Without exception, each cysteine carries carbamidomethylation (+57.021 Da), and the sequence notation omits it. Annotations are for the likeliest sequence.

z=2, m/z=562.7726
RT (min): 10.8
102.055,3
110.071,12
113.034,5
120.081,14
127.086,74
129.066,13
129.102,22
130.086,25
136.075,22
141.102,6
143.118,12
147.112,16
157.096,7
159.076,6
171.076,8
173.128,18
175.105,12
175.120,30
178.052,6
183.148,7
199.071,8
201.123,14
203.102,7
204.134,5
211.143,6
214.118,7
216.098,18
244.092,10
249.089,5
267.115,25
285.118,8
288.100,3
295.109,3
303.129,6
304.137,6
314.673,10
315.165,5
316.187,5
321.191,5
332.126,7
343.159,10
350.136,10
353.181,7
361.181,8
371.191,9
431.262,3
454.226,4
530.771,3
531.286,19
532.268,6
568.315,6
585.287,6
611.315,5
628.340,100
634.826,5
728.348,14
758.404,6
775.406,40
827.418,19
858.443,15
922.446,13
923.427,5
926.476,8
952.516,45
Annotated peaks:
imm(F) 120.081
a2 175.105
y1 175.120
b2 203.102
y6 2+ 314.673
b3-H2O 332.126
b3 350.136
y3 361.181
int PGIAD 454.226
p-CH4SO 2+ 530.771
y5 531.286
y6-NH3 611.315
y6 628.340
y7 775.406
y8-CH4SO 858.443
y8 922.446
Hits:
1. TTM[+15.9949]FPGIADR (confidence 99%)
PTMs: oxidation on M3; Bonds covered: 6 of 9; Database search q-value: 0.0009; Neutral mass: 1123.531 Da

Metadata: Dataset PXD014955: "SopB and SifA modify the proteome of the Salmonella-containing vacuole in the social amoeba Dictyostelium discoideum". The study covers Dictyostelium discoideum and Salmonella enterica subsp. enterica serovar Typhimurium str. 14028S. The sample: fraction: gel slice 6. enzyme=trypsin. MS/MS on Q Exactive, fragmentation by HCD.